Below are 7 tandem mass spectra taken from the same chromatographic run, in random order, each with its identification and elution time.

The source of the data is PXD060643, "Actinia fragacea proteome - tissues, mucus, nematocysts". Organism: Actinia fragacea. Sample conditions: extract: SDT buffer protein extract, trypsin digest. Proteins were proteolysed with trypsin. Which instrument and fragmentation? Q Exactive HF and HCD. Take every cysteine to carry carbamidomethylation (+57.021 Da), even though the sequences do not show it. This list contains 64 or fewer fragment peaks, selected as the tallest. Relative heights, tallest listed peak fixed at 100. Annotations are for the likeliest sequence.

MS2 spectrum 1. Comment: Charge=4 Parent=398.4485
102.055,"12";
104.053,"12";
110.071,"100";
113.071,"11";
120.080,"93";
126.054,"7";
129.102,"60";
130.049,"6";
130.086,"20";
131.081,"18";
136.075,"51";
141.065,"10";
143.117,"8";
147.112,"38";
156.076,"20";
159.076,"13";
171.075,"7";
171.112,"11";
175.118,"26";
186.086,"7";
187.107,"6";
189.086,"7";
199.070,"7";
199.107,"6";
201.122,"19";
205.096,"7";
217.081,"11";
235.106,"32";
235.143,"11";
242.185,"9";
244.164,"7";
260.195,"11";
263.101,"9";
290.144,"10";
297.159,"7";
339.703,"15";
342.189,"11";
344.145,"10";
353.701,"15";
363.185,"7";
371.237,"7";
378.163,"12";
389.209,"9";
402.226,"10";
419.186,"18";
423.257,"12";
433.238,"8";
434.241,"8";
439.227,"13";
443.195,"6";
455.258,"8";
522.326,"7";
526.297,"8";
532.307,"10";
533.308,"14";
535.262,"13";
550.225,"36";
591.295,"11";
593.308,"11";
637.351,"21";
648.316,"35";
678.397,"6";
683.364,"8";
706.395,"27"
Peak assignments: 175.12 [y1], 290.14 [y2], 419.19 [y3], 550.23 [y4], 344.15 [y5^2+], 443.20 [y7^2+], 593.31 [b5], 297.16 [b5^2+], 706.40 [b6], 353.70 [b6^2+], 402.23 [b7^2+], 678.40 [a6], 102.06 [E immonium], 104.05 [M immonium], 110.07 [H immonium]
First choice: HRLEGLPTHMEDR - confident
RT: 17.5 min

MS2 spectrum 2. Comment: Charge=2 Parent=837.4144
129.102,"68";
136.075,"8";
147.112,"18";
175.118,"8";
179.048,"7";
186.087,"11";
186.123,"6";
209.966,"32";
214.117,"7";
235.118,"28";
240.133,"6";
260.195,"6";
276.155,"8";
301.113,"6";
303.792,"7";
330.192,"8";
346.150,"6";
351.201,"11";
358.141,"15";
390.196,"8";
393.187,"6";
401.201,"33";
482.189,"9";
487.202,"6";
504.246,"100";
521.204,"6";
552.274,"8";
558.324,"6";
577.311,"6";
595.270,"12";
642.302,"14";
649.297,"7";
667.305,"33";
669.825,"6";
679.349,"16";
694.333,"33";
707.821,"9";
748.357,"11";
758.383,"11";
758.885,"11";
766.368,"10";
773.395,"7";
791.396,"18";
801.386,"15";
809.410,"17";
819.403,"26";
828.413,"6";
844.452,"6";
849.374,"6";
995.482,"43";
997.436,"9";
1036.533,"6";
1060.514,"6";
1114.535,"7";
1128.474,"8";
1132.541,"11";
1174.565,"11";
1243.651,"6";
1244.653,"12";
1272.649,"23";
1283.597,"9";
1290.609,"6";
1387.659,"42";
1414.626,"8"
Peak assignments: 147.11 [y1], 260.20 [y2], 995.48 [y8], 1132.54 [y9], 1290.61 [y11], 1387.66 [y12], 694.33 [y12^2+], 758.38 [y13^2+], 679.35 [b7], 1283.60 [b12], 642.30 [b12^2+], 1414.63 [b13], 707.82 [b13^2+], 129.10 [y1-18], 1114.54 [y9-18], 828.41 [prec-18^2+], 393.19 [int PSAH], 136.08 [Y immonium], 758.89 [y13^2+ isotope]
First choice: SAKPSAHPTYQDMIK - confident
RT: 19.0 min

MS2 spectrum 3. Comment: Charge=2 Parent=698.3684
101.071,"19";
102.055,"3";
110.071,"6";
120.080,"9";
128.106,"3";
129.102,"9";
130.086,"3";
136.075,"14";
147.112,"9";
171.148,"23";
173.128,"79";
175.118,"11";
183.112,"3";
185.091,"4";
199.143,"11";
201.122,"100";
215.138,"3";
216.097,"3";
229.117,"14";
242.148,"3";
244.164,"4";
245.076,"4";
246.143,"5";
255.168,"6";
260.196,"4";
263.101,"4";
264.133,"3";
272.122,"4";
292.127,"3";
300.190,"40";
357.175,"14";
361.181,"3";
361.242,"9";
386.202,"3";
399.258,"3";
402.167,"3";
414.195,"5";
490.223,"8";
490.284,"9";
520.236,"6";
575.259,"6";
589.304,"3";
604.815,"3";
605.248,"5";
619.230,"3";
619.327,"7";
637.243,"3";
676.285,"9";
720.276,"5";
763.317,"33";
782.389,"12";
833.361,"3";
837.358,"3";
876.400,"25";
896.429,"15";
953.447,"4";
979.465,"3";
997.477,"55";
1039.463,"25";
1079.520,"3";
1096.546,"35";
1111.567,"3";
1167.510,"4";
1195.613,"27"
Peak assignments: 147.11 [y1], 260.20 [y2], 361.24 [y3], 490.28 [y4], 619.33 [y5], 782.39 [y6], 896.43 [y7], 997.48 [y8], 1096.55 [y9], 1195.61 [y10], 201.12 [b2], 300.19 [b3], 399.26 [b4], 129.10 [y1-18], 130.09 [y1-17], 979.47 [y8-18], 1079.52 [y9-17], 589.30 [y10-18^2+], 183.11 [b2-18], 173.13 [a2], 171.15 [int VV-28], 199.14 [int VV], 215.14 [int TI], 216.10 [int TN], 102.06 [E immonium], 136.08 [Y immonium]
First choice: SIVVTNYEETIK - confident
RT: 40.9 min

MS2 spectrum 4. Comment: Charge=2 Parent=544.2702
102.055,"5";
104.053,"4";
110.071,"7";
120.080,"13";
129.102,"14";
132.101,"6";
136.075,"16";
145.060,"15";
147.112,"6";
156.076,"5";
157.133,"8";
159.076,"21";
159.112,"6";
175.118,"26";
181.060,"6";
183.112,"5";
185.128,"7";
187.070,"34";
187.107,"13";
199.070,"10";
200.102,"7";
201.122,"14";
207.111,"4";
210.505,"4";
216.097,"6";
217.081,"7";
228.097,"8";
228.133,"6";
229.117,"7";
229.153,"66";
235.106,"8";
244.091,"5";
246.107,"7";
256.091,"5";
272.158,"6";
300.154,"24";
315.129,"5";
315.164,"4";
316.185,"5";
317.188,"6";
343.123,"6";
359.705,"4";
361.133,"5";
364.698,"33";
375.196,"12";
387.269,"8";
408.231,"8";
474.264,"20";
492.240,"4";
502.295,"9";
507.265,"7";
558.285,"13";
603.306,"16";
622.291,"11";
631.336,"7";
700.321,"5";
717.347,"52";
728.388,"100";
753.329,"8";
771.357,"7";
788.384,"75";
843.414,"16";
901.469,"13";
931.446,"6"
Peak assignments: 175.12 [y1], 375.20 [y3], 474.26 [y4], 603.31 [y5], 717.35 [y6], 788.38 [y7], 901.47 [y8], 187.07 [b2], 300.15 [b3], 700.32 [y6-17], 771.36 [y7-17], 159.08 [a2], 272.16 [a3], 315.13 [int ANE], 102.06 [E immonium]
First choice: DALANEVAER - confident
RT: 27.0 min

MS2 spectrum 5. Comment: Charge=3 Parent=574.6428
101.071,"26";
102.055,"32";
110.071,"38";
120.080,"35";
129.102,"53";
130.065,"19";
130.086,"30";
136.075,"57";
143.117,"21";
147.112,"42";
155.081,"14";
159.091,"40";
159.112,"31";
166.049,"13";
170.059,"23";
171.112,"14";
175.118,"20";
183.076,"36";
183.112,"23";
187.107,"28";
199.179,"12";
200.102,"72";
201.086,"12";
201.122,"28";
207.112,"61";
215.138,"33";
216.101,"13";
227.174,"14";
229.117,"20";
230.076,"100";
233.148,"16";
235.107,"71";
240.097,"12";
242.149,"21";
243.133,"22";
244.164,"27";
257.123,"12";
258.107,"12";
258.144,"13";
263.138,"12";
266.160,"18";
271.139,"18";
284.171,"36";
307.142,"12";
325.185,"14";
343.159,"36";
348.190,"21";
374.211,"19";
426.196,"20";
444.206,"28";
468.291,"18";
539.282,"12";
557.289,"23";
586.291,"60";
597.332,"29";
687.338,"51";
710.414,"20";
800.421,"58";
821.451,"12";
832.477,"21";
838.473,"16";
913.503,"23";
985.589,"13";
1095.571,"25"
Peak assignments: 147.11 [y1], 284.17 [y2], 468.29 [y4], 597.33 [y5], 710.41 [y6], 838.47 [y7], 1095.57 [y9], 200.10 [b2], 271.14 [b3], 129.10 [y1-18], 130.09 [y1-17], 266.16 [y2-18], 821.45 [y7-17], 539.28 [y9-18^2+], 183.08 [b2-17], 242.15 [int AGI], 257.12 [int QAG], 258.14 [int GIS], 444.21 [int SVEQ], 101.07 [Q immonium], 102.06 [E immonium], 110.07 [H immonium]
First choice: AQAGISVEQQIEAIHK - confident
RT: 40.7 min

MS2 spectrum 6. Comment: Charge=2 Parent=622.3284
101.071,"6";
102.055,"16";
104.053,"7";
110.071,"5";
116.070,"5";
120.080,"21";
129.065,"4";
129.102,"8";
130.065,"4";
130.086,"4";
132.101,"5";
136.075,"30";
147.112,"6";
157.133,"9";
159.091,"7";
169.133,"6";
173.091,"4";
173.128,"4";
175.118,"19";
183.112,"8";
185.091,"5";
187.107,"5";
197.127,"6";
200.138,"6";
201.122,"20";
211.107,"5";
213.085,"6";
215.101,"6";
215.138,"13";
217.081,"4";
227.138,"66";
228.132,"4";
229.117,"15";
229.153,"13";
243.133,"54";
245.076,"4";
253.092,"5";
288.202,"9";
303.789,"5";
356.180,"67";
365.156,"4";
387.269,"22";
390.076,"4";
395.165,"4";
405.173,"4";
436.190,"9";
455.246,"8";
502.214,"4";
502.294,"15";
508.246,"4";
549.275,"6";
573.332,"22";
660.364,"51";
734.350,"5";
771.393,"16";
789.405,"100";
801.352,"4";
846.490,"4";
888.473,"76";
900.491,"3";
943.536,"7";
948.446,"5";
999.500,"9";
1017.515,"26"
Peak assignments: 175.12 [y1], 288.20 [y2], 387.27 [y3], 502.29 [y4], 573.33 [y5], 660.36 [y6], 789.41 [y7], 888.47 [y8], 1017.52 [y9], 227.14 [b2], 356.18 [b3], 455.25 [b4], 771.39 [y7-18], 999.50 [y9-18], 187.11 [int DV-28], 201.12 [int EV-28], 211.11 [int EV-18], 215.10 [int DV], 215.14 [int LE-28], 217.08 [int ES], 229.12 [int EV], 243.13 [int LE], 102.06 [E immonium]
First choice: [Acetyl]-ALEVESADVIR - confident
RT: 61.2 min

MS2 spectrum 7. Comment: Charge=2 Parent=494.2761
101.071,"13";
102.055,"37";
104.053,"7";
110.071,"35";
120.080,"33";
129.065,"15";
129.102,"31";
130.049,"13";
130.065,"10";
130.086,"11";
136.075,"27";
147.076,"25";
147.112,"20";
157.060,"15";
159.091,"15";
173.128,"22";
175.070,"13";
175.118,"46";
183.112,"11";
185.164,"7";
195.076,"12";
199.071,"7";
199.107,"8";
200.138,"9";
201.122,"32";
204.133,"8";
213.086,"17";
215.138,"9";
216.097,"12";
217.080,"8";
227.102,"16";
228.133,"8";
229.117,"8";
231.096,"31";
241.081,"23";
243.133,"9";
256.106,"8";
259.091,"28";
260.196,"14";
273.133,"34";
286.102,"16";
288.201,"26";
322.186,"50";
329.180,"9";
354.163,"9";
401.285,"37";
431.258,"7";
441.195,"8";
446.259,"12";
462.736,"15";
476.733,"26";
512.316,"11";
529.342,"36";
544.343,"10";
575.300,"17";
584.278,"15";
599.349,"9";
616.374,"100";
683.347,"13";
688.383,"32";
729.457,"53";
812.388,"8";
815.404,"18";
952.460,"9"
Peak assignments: 175.12 [y1], 288.20 [y2], 401.29 [y3], 529.34 [y4], 616.37 [y5], 729.46 [y6], 259.09 [b2], 512.32 [y4-17], 599.35 [y5-17], 241.08 [b2-18], 354.16 [b3-18], 441.20 [b4-18], 102.06 [a1], 231.10 [a2], 329.18 [int LSQ], 101.07 [Q immonium]
First choice: EELSQLIR - confident
RT: 40.5 min